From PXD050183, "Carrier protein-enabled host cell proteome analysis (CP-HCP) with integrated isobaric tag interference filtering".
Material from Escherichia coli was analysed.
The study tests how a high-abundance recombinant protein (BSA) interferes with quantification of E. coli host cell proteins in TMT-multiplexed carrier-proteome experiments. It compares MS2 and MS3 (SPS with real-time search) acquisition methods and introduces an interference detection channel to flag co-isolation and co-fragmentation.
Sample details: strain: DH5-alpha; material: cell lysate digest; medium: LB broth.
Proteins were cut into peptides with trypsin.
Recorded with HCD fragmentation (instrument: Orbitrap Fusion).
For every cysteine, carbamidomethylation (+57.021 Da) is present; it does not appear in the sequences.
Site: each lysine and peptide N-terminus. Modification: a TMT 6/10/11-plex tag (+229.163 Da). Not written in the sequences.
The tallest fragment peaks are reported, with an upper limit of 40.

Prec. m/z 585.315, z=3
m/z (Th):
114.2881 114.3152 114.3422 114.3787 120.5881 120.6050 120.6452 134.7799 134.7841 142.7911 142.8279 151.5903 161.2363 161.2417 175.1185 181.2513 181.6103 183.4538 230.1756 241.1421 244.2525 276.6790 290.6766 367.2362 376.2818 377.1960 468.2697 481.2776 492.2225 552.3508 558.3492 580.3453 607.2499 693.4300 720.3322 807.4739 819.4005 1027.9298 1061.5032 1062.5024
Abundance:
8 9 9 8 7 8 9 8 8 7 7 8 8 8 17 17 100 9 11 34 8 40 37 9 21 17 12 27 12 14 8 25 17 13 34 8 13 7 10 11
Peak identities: 175.1185 [y1 +R] | 377.1960 [y3 +MA] | 492.2225 [y4 +D] | 607.2499 [y5 +D] | 720.3322 [y6 +I] | 819.4005 [y7 +V] | 1061.5032 [y9 +NQ] | 367.2362 [b1 +H] | 481.2776 [b2 +N] | 241.1421 [b2(2+)] | 580.3453 [b3 +V] | 290.6766 [b3(2+)] | 693.4300 [b4 +I] | 807.4739 [b5 +N] | 468.2697 [b6(2+) +Q] | 552.3508 [a3] | 1062.5024 [y9 iso1]
Sequences that fit:
1) HNVINQVIDDMAR | very high, 99%
Modifications: only the fixed ones | Formula: C71[13C]4H125N22[15N]O23S | Monoisotopic mass: 1752.9144 Da | Matched intensity: 48% | Organism: Escherichia coli | Precursor neutral mass: 1752.923 Da